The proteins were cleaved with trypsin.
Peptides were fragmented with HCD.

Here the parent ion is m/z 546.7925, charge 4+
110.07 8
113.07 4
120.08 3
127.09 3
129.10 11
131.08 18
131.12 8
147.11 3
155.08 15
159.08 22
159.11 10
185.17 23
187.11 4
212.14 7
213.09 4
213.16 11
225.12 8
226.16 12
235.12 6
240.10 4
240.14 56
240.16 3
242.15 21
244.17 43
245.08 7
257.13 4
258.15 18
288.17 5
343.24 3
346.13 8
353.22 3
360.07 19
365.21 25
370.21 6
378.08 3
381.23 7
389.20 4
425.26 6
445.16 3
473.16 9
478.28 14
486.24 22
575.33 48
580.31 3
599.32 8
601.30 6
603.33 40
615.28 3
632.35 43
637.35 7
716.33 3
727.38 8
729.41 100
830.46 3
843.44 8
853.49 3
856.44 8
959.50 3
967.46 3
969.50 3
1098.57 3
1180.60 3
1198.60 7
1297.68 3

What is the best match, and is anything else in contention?
#1 ASVLQQLDRVDETPGPPHPK, probability 99%

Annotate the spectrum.
m/z 147.11: y1
m/z 244.17: y2
m/z 381.23: y3
m/z 478.28: y4
m/z 575.33: y5
m/z 288.17: y5 2+
m/z 632.35: y6
m/z 729.41: y7
m/z 365.21: y7 2+
m/z 830.46: y8
m/z 959.50: y9
m/z 843.44: y15 2+
m/z 159.08: b2
m/z 258.15: b3
m/z 129.10: y1-H2O
m/z 226.16: y2-H2O
m/z 240.14: b3-H2O
m/z 353.22: b4-H2O
m/z 131.08: a2
m/z 127.09: int PG-CO
m/z 155.08: int PG
m/z 159.11: int SV-CO
m/z 185.17: int VL-CO
m/z 187.11: int SV
m/z 213.16: int VL
m/z 235.12: int PH
m/z 242.15: int LQ
m/z 245.08: int DE
m/z 257.13: int QQ
m/z 346.13: int DET
m/z 370.21: int LQQ
m/z 389.20: int GPPH
m/z 486.24: int PGPPH
m/z 110.07: imm H

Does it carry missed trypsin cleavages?
The peptide has 1, after R9.

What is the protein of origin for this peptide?
Mediator of RNA polymerase II transcription subunit 26 (MED26, O95402), residues 247 to 266.

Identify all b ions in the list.
b2 and b3.

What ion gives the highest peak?
The peak at m/z 729.41 belongs to y7, i.e. the last 7 residues (PGPPHPK), charge 1+.